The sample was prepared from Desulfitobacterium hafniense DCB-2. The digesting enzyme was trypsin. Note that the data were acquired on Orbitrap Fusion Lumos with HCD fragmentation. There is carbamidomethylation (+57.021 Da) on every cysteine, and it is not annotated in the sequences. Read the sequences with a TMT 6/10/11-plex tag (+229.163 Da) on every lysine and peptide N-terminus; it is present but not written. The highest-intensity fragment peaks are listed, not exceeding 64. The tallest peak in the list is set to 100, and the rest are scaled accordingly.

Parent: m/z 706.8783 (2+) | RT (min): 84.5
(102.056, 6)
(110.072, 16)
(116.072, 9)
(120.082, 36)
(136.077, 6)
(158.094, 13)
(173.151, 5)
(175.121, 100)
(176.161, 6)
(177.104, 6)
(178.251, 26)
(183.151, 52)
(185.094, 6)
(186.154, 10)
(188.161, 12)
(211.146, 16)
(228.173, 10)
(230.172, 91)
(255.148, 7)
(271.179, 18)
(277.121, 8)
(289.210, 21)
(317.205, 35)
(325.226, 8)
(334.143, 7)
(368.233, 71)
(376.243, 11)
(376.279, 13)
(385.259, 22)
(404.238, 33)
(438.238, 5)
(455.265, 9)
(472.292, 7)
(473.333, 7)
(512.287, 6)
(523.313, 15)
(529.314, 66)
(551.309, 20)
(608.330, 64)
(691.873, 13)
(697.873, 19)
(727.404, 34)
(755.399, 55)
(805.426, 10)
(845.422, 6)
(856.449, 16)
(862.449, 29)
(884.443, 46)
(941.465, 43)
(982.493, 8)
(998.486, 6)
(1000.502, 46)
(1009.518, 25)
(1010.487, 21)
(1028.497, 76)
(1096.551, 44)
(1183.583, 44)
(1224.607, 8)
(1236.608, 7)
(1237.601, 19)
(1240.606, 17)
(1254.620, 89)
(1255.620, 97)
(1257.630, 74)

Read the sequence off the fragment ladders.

The precursor ion (m/z 706.8783, charge 2+) has a neutral mass of 1411.742 Da.

Reading from the C-terminal end, the y series starts at water plus a proton (19.018):
y1 175.121: +156.103 = R
y3 385.259: +210.138 = possibly L/I + P (order not shown)
y4 472.292: +87.033 = S
y5 529.314: +57.022 = G
y7 805.426: +276.112 = possibly E + F (order not shown)
y8 862.449: +57.023 = G
y9 1009.518: +147.069 = F
y10 1096.551: +87.033 = S
Last y ion to MH+: 316.20 = S with the terminal +229.16

b-ion ladder, read starting at the N-terminus, from a single proton (1.007):
b1 317.205: +316.198 = S with the terminal +229.16
b2 404.238: +87.033 = S
b3 551.309: +147.071 = F
b4 608.330: +57.021 = G
b5 755.399: +147.069 = F
b6 884.443: +129.044 = E
b7 941.465: +57.022 = G
b8 1028.497: +87.032 = S
The last b ion falls 366.24 short of MH+ minus water, which corresponds to a stretch of undetermined residues

Putting the steps together: SSFGFEGS{210.138}R. This is not a full sequence.

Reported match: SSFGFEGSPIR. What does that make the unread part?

210.138: PI, 210.137 by calculation
Peptide mass: 1411.730 Da (calculated).

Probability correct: 99%
Peak identities:
- 102.056: imm E
- 120.082: imm F
- 158.094: y1-NH3
- 175.121: y1
- 183.151: internal PI-CO
- 185.094: internal SP
- 211.146: internal PI
- 230.172: whole tag
- 271.179: y2-NH3
- 277.121: internal FE
- 289.210: a1
- 317.205: b1
- 334.143: internal GFE
- 368.233: y3-NH3
- 376.243: a2
- 385.259: y3
- 404.238: b2
- 455.265: y4-NH3
- 472.292: y4
- 512.287: y5-NH3
- 523.313: a3
- 529.314: y5
- 551.309: b3
- 608.330: b4
- 697.873: prec-H2O²⁺
- 727.404: a5
- 755.399: b5
- 805.426: y7
- 845.422: y8-NH3
- 856.449: a6
- 862.449: y8
- 884.443: b6
- 941.465: b7
- 1000.502: a8
- 1009.518: y9
- 1010.487: b8-H2O
- 1028.497: b8
- 1096.551: y10